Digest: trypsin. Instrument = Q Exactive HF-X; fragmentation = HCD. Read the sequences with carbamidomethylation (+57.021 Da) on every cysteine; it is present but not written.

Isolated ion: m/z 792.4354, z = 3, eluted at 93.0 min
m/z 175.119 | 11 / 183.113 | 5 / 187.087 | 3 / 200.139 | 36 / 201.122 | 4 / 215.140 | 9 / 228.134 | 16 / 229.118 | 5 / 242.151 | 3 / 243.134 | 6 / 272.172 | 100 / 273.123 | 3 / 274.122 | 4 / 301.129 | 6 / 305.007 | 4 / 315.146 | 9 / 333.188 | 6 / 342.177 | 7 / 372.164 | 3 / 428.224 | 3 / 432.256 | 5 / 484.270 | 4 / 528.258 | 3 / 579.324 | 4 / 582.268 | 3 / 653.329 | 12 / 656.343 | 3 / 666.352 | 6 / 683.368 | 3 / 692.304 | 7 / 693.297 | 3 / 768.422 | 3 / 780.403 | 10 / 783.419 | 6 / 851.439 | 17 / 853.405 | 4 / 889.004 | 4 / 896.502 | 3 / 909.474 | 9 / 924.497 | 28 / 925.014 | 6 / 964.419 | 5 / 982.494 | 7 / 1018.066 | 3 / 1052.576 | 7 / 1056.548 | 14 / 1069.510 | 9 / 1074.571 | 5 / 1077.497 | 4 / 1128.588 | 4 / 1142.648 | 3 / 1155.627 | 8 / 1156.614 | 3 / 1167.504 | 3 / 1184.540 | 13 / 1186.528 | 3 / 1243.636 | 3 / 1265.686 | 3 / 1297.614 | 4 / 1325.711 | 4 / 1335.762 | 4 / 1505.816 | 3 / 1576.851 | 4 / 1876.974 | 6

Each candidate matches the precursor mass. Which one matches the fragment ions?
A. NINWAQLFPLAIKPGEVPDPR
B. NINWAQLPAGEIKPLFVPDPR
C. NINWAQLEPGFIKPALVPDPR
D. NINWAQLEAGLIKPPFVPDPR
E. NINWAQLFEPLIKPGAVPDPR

Option D, NINWAQLEAGLIKPPFVPDPR.

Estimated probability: 0.99
Interpreted peaks: 175.119 = y1, 200.139 = a2, 215.140 = int LE-CO, 228.134 = b2, 242.151 = int QL, 243.134 = int LE, 272.172 = y2, 301.129 = int NW, 342.177 = b3, 372.164 = int NWA, 528.258 = b4, 582.268 = b5-NH3, 653.329 = int PPFVPD, 768.422 = y14²⁺, 889.004 = y16²⁺, 924.497 = y8, 1052.576 = y9, 1074.571 = y19²⁺, 1335.762 = y12
Likely interfering peptide: LCDFGVSGQLIDSMANSFVGTR (3+, m/z 792.05): 274.122 = b2, 333.188 = y3, 432.256 = y4, 579.324 = y5, 666.352 = y6, 692.304 = b6, 780.403 = y7, 851.439 = y8, 964.419 = b9, 1069.510 = y10, 1077.497 = b10, 1184.540 = y11, 1297.614 = y12